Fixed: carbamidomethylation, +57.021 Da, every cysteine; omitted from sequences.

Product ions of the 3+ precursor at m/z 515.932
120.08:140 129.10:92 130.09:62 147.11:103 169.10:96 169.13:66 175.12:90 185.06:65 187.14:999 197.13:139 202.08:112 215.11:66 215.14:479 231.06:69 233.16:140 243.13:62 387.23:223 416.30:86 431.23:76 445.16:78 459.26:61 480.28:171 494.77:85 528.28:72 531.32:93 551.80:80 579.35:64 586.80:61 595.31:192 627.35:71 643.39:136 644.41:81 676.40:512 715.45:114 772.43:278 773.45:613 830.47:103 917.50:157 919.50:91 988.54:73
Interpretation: TLVDDDNPPVSFVK
Conf.: near certain, 99%
Also possible: n/a
Mods: none | Taxon: Homo sapiens | Neutral mass: 1544.774 Da
Identified fragments: 120.08 [Imm-F], 129.10 [y1-H2O], 130.09 [y1-NH3], 147.11 [y1], 187.14 [a2], 197.13 [y3^2], 215.14 [b2], 231.06 [internal DD], 387.23 [y7^2], 431.23 [internal PVSF], 445.16 [internal VDDD], 480.28 [y4], 528.28 [internal PPVSF], 579.35 [y5], 627.35 [internal PPVSFV], 676.40 [y6], 773.45 [y7]

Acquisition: Taxonomy: Homo sapiens. Protein cleavage by trypsin. Precursor fragmentation: HCD.